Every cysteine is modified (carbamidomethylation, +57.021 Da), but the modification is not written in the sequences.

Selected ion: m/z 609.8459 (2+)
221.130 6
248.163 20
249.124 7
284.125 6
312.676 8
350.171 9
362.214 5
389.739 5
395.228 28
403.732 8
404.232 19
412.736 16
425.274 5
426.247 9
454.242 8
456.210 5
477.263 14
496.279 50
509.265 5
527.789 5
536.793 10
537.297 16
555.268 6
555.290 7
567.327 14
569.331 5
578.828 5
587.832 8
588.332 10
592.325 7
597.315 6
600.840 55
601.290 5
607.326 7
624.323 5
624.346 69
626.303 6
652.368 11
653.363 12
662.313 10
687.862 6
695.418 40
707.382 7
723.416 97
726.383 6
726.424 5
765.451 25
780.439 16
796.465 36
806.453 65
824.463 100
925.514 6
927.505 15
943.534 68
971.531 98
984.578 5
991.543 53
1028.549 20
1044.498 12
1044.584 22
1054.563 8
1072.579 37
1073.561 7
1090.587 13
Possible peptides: {"ARPELGVTFTK": 0.99}
Calculated monoisotopic mass: 1217.6768 Da
Share of listed intensity explained: 79%
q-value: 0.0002
Precursor neutral mass: 1217.677 Da
Residues whose order the peaks leave open: A1-R2, P3-E4
Peak identities:
824.463,b8
971.531,b9
723.416,b7
624.346,b6
943.534,a9
806.453,b8-H2O
600.840,prec-H2O²⁺
991.543,y9
496.279,y4
695.418,a7
1072.579,b10
796.465,a8
395.228,y3
765.451,y7
1044.584,a10
248.163,y2
412.736,b8²⁺
567.327,b5
477.263,b9-H2O²⁺
652.368,y6
536.793,b10²⁺
426.247,a4
350.171,internal TFT
454.242,b4
403.732,b8-H2O²⁺
1054.563,b10-H2O
312.676,b6²⁺
249.124,internal TF
607.326,b6-NH3
221.130,internal TF-CO
527.789,b10-H2O²⁺
362.214,b7²⁺

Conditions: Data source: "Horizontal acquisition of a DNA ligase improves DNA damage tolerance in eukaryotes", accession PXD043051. The biological material was derived from Adineta vaga. Experimental condition: material: whole animal soluble protein extract. Digestion protease: trypsin. The experiment used timsTOF Pro as its mass spectrometer.